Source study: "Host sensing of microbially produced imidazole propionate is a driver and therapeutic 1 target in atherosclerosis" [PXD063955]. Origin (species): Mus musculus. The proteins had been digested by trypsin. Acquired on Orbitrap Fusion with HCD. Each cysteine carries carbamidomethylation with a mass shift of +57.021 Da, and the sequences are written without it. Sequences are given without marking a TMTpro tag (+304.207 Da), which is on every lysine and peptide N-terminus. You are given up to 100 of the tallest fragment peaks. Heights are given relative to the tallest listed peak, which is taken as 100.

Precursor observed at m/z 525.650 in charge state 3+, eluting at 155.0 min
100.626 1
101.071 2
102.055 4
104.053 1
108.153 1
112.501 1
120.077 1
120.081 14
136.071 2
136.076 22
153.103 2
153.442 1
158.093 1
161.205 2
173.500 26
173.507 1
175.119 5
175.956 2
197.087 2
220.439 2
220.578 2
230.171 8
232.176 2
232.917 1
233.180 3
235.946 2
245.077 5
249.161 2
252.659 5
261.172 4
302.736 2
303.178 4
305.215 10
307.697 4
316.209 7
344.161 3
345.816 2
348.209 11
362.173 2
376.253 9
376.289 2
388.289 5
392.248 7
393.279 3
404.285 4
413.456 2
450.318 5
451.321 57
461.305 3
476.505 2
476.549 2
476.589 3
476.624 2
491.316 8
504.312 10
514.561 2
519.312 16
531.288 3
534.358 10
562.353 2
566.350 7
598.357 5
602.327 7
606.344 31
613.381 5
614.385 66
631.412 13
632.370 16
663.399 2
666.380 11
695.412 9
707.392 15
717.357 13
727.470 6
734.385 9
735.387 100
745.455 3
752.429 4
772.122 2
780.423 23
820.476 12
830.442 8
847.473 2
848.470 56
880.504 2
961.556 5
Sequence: SVN(deam)ELIYK
Probability: 99%
Close rivals: -
Theoretical neutral mass: 1573.9213 Da
Measured neutral mass: 1573.928 Da
Order not shown by the fragments: none
Peak annotations: 451.321 (y1), 614.385 (y2), 307.697 (y2(2+)), 727.470 (y3), 392.248 (b1), 491.316 (b2), 606.344 (b3), 735.387 (b4), 848.470 (b5), 961.556 (b6), 707.392 (a4), 820.476 (a5), 245.077 (internal-N(deam)E), 102.055 (Imm-E), 136.076 (Imm-Y), 305.215 (whole tag)